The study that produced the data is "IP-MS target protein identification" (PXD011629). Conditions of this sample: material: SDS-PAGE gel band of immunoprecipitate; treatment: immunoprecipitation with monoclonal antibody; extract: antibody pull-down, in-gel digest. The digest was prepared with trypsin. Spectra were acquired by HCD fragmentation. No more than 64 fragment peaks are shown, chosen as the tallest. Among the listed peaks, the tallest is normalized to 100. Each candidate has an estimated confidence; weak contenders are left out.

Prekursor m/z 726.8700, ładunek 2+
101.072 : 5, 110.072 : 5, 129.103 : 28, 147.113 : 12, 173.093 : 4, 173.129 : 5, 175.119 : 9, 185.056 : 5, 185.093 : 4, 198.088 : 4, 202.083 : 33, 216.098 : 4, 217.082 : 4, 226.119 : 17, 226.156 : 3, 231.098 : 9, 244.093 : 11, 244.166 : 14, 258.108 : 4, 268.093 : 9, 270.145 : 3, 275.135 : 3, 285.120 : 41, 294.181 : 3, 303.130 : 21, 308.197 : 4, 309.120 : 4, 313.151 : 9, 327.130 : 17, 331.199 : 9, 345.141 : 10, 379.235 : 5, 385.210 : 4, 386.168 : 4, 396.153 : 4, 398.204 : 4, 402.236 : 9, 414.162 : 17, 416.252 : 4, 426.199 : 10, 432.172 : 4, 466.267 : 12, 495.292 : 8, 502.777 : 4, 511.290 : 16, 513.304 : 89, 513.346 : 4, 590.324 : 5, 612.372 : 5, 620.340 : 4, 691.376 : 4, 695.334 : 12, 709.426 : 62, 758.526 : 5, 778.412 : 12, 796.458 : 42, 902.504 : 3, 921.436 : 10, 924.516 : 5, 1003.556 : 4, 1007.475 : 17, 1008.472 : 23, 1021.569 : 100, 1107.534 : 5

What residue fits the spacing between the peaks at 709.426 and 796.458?
The interval measures 87.032 and matches serine (S), residue mass 87.032.

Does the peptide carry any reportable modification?
Negative.

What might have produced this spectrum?
SNTEPQSPPIASPK
Estimated probability: 0.99

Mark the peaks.
immonium Q 101.072, y1-H2O+ 129.103, y1+ 147.113, b2-NH3+ 185.056, int(SP) 185.093, int(NT-H2O) 198.088, b2+ 202.083, int(NT) 216.098, int(PQ) 226.119, y2-H2O+ 226.156, int(TE) 231.098, y2+ 244.166, a3+ 275.135, b3-H2O+ 285.120, b3+ 303.130, int(PPI) 308.197, int(PQS) 313.151, y3+ 331.199, int(PPIA) 379.235, y4-NH3+ 385.210, y4+ 402.236, b4-H2O+ 414.162, b4+ 432.172, int(PPIAS) 466.267, y10-NH3++ 502.777, y10++ 511.290, y6+ 612.372, int(PQSPPI) 620.340, y7+ 709.426, y8+ 796.458, y9+ 924.516, y10-H2O+ 1003.556, y10+ 1021.569
Probable second peptide in the scan: GDATVSYEDPPTAK, charge 2, m/z 725.84; its peaks: b3+ 244.093, b4+ 345.141, y4+ 416.252, y5+ 513.304, y9+ 1007.475